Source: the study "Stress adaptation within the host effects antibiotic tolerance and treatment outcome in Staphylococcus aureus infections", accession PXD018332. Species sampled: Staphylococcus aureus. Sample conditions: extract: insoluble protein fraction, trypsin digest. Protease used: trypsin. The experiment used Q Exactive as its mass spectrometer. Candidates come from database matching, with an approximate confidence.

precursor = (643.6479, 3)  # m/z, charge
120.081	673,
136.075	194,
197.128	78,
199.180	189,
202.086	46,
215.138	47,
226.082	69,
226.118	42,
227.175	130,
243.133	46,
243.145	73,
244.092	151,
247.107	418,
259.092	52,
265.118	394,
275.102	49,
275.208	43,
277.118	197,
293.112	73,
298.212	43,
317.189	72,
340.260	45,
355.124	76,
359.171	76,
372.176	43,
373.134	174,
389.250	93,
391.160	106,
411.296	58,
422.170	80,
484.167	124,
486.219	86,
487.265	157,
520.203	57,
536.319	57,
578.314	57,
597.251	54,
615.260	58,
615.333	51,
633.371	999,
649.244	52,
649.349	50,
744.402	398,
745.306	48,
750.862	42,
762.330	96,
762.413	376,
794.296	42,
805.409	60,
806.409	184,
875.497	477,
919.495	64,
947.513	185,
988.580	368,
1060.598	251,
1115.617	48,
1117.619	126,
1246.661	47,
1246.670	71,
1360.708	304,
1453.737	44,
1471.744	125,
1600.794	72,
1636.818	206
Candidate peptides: {"EYFENEELIEPFNKK": "99%"}
Molecular formula: C89H129N19O29
Error: +0.8 ppm
Matched intensity: 72%
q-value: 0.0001
Marked peaks: 633.371 [y5], 120.081 [immonium F], 875.497 [y7], 744.402 [y6-H2O], 265.118 [a2], 762.413 [y6], 988.580 [y8], 1360.708 [y11], 1636.818 [y13], 277.118 [int(FE)], 136.075 [immonium Y], 373.134 [int(ENE)], 487.265 [int(PFNK)], 244.092 [int(EN)], 1117.619 [y9], 1471.744 [y12-H2O], 391.160 [int(FEN)], 389.250 [y3], 486.219 [int(NEEL)], 422.170 [b3-H2O], 355.124 [int(ENE-H2O)], 359.171 [int(PFN)], 243.145 [int(NK)], 293.112 [b2], 317.189 [y5^2], 1246.670 [y10], 226.082 [int(EN-H2O)], 536.319 [y4], 520.203 [int(FENE)], 259.092 [int(EE)], 275.102 [b2-H2O], 215.138 [int(EL-CO)], 243.133 [int(EL)], 372.176 [int(EEL)], 275.208 [y2], 794.296 [b6-H2O]
Apparently also in the isolation window: LILAINAGSSSLK (2+, m/z 643.89): 227.175 [b2], 340.260 [b3], 411.296 [b4], 578.314 [y6], 649.349 [y7], 947.513 [y10], 1060.598 [y11]